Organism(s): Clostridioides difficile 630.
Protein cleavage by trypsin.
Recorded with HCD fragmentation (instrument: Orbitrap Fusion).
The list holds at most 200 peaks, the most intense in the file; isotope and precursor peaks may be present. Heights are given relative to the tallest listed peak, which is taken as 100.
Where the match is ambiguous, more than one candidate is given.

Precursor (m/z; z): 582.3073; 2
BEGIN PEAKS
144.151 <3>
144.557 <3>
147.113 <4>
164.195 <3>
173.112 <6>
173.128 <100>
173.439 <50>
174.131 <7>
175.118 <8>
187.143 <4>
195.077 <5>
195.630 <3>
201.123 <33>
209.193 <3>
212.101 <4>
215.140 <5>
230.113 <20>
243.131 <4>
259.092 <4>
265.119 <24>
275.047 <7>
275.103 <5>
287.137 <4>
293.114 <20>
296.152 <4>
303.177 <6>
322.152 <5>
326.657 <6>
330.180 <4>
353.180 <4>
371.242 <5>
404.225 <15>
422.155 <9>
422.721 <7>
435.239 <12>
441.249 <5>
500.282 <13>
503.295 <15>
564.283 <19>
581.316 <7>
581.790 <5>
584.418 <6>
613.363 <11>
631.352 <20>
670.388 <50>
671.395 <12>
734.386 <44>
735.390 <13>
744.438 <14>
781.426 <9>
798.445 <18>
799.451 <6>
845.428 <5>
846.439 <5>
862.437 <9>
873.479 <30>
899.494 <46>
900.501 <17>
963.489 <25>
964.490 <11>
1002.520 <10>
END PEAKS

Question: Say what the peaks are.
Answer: y1 (175.118), y2 (322.152), y3 (435.239), y4 (564.283), y6 (734.386), y7 (862.437), y8 (963.489), b2 (201.123), y3-CH4SO (371.242), y4-CH4SO (500.282), y5-CH4SO (613.363), y5-H2O 2+ (330.180), y6-CH4SO (670.388), y7-CH4SO (798.445), y7-NH3 (845.428), y7-H2O 2+ (422.721), y8-CH4SO (899.494), a2 (173.128), int(TQG) (287.137), a2 13C (174.131), y6-CH4SO 13C (671.395), y6 13C (735.390), y7-CH4SO 13C (799.451), y8-CH4SO 13C (900.501), y8 13C (964.490)

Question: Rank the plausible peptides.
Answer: TVTQGIEIM(+15.99)R
Certainty: 0.99
Other possibilities: nothing close